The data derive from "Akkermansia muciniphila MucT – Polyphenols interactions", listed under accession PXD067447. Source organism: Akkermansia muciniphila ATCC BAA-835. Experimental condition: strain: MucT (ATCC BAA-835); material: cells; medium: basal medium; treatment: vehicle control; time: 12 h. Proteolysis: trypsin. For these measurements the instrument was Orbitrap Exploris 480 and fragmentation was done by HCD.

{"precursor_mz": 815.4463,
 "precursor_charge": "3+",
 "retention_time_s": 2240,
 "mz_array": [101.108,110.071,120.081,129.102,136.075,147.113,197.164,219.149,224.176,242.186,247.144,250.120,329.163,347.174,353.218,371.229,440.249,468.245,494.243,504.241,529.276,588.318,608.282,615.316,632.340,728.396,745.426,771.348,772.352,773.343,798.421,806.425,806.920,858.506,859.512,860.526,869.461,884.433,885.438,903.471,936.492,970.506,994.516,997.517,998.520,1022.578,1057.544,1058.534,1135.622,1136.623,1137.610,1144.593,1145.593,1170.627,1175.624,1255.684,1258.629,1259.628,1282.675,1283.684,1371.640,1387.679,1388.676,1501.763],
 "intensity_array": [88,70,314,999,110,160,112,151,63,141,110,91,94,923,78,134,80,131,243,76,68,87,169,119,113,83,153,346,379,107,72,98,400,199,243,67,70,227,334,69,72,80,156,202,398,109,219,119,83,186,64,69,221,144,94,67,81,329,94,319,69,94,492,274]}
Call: FVAEKLSTLEGVLSTSTHFHLK
Confidence in the match: 90%
Modified residues: none | Calculated monoisotopic mass: 2443.3111 Da | Precursor mass error: +2.4 ppm | Intensity explained: 23% | Backbone bonds with an ion: 7 of 21 | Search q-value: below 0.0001 | Organism: Akkermansia muciniphila | Measured neutral mass: 2443.317 Da
Peak labels: {"Imm-K": 101.108, "Imm-H": 110.071, "Imm-F": 120.081, "y1-H2O": 129.102, "y1": 147.113, "a2": 219.149, "b2": 247.144, "y9++": 529.276, "b11++": 588.318, "y7": 869.461, "y8": 970.506, "y9": 1057.544, "y10": 1170.627, "b11": 1175.624}
Probably co-isolated: KLENFLIYNFPCK, charge 2, m/z 814.93; its peaks: b2 242.186, y2 250.120, y3 347.174, b3 371.229, y4 494.243, y5 608.282, b5 632.340, b6 745.426, y6 771.348, b7 858.506, y7 884.433, y8 997.517, y9 1144.593, y10 1258.629, b10 1282.675, y11 1387.679